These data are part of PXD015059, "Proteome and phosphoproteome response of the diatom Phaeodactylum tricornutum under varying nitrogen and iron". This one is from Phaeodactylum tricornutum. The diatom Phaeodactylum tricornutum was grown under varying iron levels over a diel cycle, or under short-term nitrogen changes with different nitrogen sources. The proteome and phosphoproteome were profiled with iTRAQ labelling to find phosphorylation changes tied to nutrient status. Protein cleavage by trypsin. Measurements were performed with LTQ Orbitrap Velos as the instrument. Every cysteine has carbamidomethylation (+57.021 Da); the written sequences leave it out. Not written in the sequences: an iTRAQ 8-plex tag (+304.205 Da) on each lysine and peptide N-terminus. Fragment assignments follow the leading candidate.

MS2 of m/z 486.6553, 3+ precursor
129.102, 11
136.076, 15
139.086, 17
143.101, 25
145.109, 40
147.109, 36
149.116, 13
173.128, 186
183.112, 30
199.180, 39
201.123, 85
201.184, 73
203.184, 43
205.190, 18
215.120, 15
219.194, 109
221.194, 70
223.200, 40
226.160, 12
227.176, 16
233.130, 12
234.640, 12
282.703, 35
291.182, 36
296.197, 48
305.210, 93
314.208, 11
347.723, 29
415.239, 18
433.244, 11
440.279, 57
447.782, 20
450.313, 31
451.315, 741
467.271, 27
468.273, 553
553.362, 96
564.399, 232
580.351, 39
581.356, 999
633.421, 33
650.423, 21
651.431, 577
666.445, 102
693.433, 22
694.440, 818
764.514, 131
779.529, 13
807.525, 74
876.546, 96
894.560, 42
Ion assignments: Y immonium 136.076, internal-IS-CO 173.128, internal-IS-H2O 183.112, internal-LL-CO 199.180, internal-IS 201.123, y1++ 226.160, internal-LL 227.176, y2++ 282.703, internal-LIS-H2O 296.197, tag ion 305.210, internal-LIS 314.208, a1 440.279, y1 451.315, b1 468.273, a2 553.362, y2 564.399, b2 581.356, y3-H2O 633.421, y3 651.431, a3 666.445, b3 694.440, y4 764.514, a4 779.529, b4 807.525, b5-H2O 876.546, b5 894.560
Top candidate: YLLISLK
Confidence: 0.99
Molecular formula: C56[13C]14H120N14[15N]2O16
Error: -2.6 ppm
Share of listed intensity explained: 87%
Neutral mass: 1456.944 Da